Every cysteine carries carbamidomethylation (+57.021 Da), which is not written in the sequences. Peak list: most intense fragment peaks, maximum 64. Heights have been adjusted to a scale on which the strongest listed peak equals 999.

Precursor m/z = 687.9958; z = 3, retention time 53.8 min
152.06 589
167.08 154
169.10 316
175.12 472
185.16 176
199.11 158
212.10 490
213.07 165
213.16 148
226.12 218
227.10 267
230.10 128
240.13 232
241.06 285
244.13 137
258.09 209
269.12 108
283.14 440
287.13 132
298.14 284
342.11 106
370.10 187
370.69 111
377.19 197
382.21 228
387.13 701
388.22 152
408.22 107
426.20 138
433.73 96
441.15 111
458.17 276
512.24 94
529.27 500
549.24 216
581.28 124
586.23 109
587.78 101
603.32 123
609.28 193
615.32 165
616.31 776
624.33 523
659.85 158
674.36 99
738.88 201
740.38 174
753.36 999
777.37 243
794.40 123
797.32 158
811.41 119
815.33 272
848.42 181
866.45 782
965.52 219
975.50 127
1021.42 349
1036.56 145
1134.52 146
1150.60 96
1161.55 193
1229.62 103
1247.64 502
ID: CPEAQSAAPNAVLHSPQER 99%
Mods: only the fixed ones
Molecular formula: C85H136N28O30S
Theoretical neutral mass: 2060.9698 Da
Precursor mass error: -2.0 ppm
Explained intensity: 70%
Bonds covered: 14 of 18
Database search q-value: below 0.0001
Organism: Ruegeria pomeroyi
Fragment matches: 169.10 (internal AP), 175.12 (y1), 185.16 (internal VL-28), 199.11 (internal PE-28), 212.10 (internal PN), 213.16 (internal VL), 226.12 (internal PQ), 227.10 (internal PE), 230.10 (a2), 240.13 (internal AAP), 258.09 (b2), 283.14 (internal APN), 287.13 (y2-17), 298.14 (internal PEA), 377.19 (y6^2), 382.21 (internal PNAV), 387.13 (b3), 426.20 (internal PEAQ), 433.73 (y7^2), 458.17 (b4), 512.24 (y4-17), 529.27 (y4), 586.23 (b5), 615.32 (y11-18^2), 616.31 (y5), 624.33 (y11^2), 659.85 (y12^2), 738.88 (y14^2), 753.36 (y6), 794.40 (y15-17^2), 797.32 (b8-18), 815.33 (b8), 866.45 (y7), 965.52 (y8), 1036.56 (y9), 1150.60 (y10), 1247.64 (y11)

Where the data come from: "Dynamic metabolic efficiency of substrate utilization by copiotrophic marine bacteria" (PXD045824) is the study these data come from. The study's record names Alteromonas macleodii and Ruegeria pomeroyi DSS-3. Conditions of this sample: strain: DSS-3; material: cells; medium: glucose + acetate. The sample was digested using trypsin. The peptides were measured on Orbitrap Fusion.